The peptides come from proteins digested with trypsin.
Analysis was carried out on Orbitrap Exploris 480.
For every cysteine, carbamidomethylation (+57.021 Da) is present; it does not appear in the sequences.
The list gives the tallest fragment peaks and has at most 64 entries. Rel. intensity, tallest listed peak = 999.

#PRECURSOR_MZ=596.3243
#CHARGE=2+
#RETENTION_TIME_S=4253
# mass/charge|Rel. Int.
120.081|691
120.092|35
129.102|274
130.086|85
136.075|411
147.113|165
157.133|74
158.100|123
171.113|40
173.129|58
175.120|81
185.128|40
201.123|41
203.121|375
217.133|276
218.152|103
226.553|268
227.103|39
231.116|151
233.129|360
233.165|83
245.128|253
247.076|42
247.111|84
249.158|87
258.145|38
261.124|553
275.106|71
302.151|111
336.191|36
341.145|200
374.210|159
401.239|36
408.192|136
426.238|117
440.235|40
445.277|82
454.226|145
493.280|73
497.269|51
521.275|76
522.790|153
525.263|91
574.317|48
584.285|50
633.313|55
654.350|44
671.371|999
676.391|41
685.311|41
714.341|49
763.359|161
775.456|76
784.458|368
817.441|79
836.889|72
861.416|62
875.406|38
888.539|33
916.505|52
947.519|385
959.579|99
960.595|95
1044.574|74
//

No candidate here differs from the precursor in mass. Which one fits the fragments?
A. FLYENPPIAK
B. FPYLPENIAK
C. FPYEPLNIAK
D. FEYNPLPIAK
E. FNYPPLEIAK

Answer: B
b and y ions matched in the spectrum: 5 for A, 14 for B, 10 for C, 5 for D and 5 for E.

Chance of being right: 99%
Fragment matches:
  120.081 imm. F
  129.102 y1-H2O
  130.086 y1-NH3
  136.075 imm. Y
  147.113 y1
  157.133 int(IA-CO)
  185.128 int(IA)
  201.123 y2-NH3
  217.133 a2
  218.152 y2
  227.103 int(PE)
  233.129 int(PY-CO)
  245.128 b2
  261.124 int(PY)
  336.191 y6²⁺
  341.145 int(PEN)
  374.210 int(PYL)
  408.192 b3
  445.277 y4
  454.226 int(LPEN)
  493.280 a4
  521.275 b4
  522.790 y9²⁺
  574.317 y5
  654.350 y6-NH3
  671.371 y6
  784.458 y7
  861.416 b7
  947.519 y8
  1044.574 y9
Looks chimeric with: MVAIVSTLVEK/2 at m/z 595.35, with b2 231.116, b3 302.151, y6 676.391, y7 775.456, y8 888.539, y9 959.579